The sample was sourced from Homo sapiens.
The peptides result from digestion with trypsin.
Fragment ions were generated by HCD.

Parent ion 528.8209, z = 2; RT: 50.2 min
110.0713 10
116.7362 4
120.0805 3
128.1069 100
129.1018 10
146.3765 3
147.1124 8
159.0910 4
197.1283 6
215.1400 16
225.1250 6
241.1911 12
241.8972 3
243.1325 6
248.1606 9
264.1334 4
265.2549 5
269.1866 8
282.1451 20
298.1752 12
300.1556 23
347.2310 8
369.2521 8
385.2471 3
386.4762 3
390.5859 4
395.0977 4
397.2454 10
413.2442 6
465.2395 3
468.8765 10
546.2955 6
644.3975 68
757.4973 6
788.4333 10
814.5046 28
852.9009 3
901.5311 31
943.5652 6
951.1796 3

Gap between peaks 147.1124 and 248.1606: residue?
Gap 101.0482: threonine (T), residue mass 101.0477.

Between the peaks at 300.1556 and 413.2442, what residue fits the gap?
The separation is 113.0886, consistent with leucine or isoleucine (L/I) at residue mass 113.0841.

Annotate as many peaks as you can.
{"147.1124": "y1 +K", "248.1606": "y2 +T", "347.2310": "y3 +V", "644.3975": "y6 +PSL", "814.5046": "y8 +GL", "901.5311": "y9 +S", "243.1325": "b2 +(+42.01)-LS", "300.1556": "b3 +G", "413.2442": "b4 +L", "129.1018": "y1-H2O", "225.1250": "b2-H2O", "282.1451": "b3-H2O", "128.1069": "a1", "215.1400": "a2", "385.2471": "a4", "298.1752": "LPS internal", "397.2454": "PSLV internal"}

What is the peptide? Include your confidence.
#1 (+42.01)-LSGLPSLVTK (99%)

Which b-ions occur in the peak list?
b2, b3 and b4.

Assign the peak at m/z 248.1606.
That's y2 at m/z 248.1606, in other words the last 2 residues (TK), charge 1+.

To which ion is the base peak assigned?
m/z 128.1069 is due to a1, that is, the first residue (L), charge 1+, minus CO.